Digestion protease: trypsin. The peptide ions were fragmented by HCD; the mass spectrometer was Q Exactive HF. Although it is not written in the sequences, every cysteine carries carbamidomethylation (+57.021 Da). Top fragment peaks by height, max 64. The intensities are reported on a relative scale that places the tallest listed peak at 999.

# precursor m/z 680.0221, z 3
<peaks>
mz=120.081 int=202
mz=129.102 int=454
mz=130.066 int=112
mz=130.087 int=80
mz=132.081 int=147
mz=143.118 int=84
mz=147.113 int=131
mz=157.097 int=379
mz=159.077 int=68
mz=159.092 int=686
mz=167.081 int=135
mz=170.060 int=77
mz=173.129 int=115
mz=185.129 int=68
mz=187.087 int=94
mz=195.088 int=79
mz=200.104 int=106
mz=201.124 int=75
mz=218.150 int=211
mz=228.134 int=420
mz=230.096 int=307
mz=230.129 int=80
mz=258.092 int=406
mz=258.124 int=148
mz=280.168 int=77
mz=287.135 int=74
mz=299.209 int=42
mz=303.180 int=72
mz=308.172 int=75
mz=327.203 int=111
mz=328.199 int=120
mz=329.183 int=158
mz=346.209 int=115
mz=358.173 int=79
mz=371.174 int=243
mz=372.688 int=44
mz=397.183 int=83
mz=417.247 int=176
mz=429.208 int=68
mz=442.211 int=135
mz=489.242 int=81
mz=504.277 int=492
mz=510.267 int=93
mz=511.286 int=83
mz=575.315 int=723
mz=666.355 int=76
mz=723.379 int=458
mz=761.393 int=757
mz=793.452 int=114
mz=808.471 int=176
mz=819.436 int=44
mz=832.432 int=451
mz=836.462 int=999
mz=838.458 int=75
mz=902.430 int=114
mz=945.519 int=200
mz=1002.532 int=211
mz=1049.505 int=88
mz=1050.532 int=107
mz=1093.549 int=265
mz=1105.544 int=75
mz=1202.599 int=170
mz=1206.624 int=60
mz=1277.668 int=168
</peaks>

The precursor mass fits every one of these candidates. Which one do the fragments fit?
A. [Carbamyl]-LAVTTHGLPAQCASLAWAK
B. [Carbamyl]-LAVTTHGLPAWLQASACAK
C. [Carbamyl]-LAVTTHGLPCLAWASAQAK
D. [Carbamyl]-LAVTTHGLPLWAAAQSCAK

The peptide is [Carbamyl]-LAVTTHGLPCLAWASAQAK (C).

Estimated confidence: 0.85
Assigned peaks: a1 (129.102); y1-NH3 (130.087); y1 (147.113); b1 (157.097); AS internal (159.077); immonium W (159.092); LA internal (185.129); HG internal (195.088); AQ internal (200.104); y2-NH3 (201.124); y2 (218.150); b2 (228.134); PC-CO internal (230.096); AW-CO internal (230.129); PC internal (258.092); AW internal (258.124); SAQ internal (287.135); a3 (299.209); HGL internal (308.172); b3 (327.203); y3-H2O (328.199); y3-NH3 (329.183); y3 (346.209); ASAQ internal (358.173); LPC internal (371.174); y7-NH3^2+ (372.688); TTHG internal (397.183); y4 (417.247); PCLA internal (442.211); y5 (504.277); b5-H2O (511.286); y6 (575.315); b6 (666.355); b7 (723.379); y7 (761.393); a8 (808.471); y8 (832.432); b8 (836.462); y9 (945.519); b10 (1093.549); y10 (1105.544); y11 (1202.599); b11 (1206.624); b12 (1277.668)